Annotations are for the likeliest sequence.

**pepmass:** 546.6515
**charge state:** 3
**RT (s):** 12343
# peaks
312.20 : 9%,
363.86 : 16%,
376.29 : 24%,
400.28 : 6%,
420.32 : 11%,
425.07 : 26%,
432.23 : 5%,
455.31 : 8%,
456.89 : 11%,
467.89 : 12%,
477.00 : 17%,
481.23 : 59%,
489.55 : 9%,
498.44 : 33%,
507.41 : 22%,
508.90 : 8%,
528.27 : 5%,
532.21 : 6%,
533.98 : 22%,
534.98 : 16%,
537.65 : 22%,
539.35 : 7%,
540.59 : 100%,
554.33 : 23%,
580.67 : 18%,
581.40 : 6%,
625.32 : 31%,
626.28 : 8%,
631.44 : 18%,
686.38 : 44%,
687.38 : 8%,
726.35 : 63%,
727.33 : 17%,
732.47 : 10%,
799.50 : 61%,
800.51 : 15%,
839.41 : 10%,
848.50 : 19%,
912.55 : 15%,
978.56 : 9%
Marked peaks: [(312.20, "y2"), (363.86, "y6^2+"), (400.28, "b5^2+"), (420.32, "y7^2+"), (456.89, "b6^2+"), (467.89, "y8-H2O^2+"), (477.00, "y8^2+"), (498.44, "b7-H2O^2+"), (507.41, "b7^2+"), (540.59, "prec-H2O^3+"), (554.33, "y4"), (625.32, "y5"), (626.28, "y5 M+1"), (631.44, "y11-H2O^2+"), (686.38, "b4"), (687.38, "b4 M+1"), (726.35, "y6"), (727.33, "y6 M+1"), (732.47, "b11^2+"), (799.50, "b5"), (800.51, "b5 M+1"), (839.41, "y7"), (912.55, "b6")]
Top hit: (+229.16)-EVLDILTAELHR
How sure: high, 99%
Modified residues: a TMT 6/10/11-plex tag on the N-terminus | Formula: C70[13C]4H125N18[15N]O22 | Error: -1.5 ppm | Explained intensity: 68% | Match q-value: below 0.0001 | From protein: 2-Hydroxyacid oxidase 2 (Hao2, Q07523) | Location: 319-330 | Measured neutral mass: 1636.933 Da

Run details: Origin (species): Rattus norvegicus. Rats were fed a choline-deficient L-amino acid-defined (CDAA) diet with cholesterol to induce NASH or a choline-supplemented (CSAA) control diet, and liver and plasma were profiled by TMT proteomics at 12 weeks to find fibrosis-predictive plasma biomarkers. Healthy and diseased animals were distributed equally across TMT plexes, and the results were integrated with liver RNA-Seq and histology. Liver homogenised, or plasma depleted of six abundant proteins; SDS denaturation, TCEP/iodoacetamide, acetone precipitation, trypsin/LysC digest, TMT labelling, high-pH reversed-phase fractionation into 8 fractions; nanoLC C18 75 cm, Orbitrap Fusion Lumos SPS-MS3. The sample: strain: Han Wistar (RjHan:WI); time: 12 weeks on diet; diet: CDAA and CSAA animals mixed in one TMT plex. Digestion: trypsin. How were the spectra acquired? On Orbitrap Fusion Lumos, using CID. The fragment scans are low resolution (about ±0.5 m/z).